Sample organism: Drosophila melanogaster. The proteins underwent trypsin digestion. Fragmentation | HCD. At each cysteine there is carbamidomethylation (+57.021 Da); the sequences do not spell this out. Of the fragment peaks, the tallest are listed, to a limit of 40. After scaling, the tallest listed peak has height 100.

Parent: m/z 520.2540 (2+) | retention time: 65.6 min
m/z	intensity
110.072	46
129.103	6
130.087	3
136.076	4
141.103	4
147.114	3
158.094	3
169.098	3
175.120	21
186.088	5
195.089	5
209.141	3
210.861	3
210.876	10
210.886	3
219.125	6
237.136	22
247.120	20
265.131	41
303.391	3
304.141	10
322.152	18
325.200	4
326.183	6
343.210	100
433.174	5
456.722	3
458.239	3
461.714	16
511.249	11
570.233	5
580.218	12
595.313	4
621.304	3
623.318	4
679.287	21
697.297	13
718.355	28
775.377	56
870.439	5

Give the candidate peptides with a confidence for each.
[Formyl]-VHGPYDPAR
How sure: 0.85
Next best: none in contention

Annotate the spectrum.
343.21 = y3, 775.38 = y7, 110.07 = imm. H, 265.13 = b2, 718.36 = y6, 237.14 = a2, 679.29 = b6-H2O, 175.12 = y1, 247.12 = b2-H2O, 322.15 = b3, 697.30 = b6, 511.25 = prec-H2O++, 304.14 = b3-H2O, 326.18 = y3-NH3, 433.17 = internal GPYD, 195.09 = internal HG, 325.20 = y3-H2O, 136.08 = imm. Y, 141.10 = internal PA-CO, 169.10 = internal PA, 456.72 = y8++, 458.24 = y4, 158.09 = y1-NH3, 621.30 = y5

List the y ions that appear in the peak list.
y1, y3, y4, y5, y6, y7 and y8.

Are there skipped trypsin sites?
None were missed.